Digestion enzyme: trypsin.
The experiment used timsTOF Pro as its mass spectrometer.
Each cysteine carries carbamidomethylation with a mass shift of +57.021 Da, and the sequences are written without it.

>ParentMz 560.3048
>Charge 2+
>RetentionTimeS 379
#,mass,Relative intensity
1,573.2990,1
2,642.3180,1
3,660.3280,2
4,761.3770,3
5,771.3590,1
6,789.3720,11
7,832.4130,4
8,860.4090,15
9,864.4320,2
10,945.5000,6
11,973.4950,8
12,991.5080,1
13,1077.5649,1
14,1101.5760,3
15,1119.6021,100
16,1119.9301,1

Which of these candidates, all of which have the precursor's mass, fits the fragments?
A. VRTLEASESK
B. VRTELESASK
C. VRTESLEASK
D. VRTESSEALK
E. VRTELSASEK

VRTESSEALK, option D. Number of matched b and y ions: 2 for A, 2 for B, 3 for C, 6 for D and 2 for E.

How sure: 99%
Annotation: 573.2990 = b5+, 642.3180 = b6-H2O+, 660.3280 = b6+, 761.3770 = a7+, 771.3590 = b7-H2O+, 789.3720 = b7+, 832.4130 = a8+, 860.4090 = b8+, 864.4320 = y8+, 945.5000 = a9+, 973.4950 = b9+, 1119.6021 = parent+